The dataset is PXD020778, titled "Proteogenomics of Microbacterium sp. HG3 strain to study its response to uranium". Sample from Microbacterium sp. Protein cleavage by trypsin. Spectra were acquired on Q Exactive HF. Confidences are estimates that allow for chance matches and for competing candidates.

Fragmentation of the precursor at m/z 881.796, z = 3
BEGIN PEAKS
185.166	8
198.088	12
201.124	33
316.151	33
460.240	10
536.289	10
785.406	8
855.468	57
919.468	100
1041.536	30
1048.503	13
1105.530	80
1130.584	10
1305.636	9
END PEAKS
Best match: TVDIGEAVGIIAAQSIGEPGTQLTM[+15.9949]R (confidence 90%)
Modified residues: oxidation on M25; Monoisotopic mass: 2642.3585 Da; Share of listed intensity explained: 93%; Bond coverage: 8 of 25; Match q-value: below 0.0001; Protein: DNA-directed RNA polymerase subunit beta' (rpoC, A0AAJ5VCT3); Residues: 971-996; Neutral mass: 2642.366 Da; Order taken from the database: T1-V2, I4-V8, G9-Q14, S15-I16, P19-Q22, L23-R26
Marked peaks: 201.124 [b2+], 316.151 [b3+], 460.240 [y8++], 536.289 [y4+], 785.406 [b8+], 855.468 [y8-CH4SO+], 919.468 [y8+], 1041.536 [y10-CH4SO+], 1048.503 [y9+], 1105.530 [y10+], 1305.636 [y12+]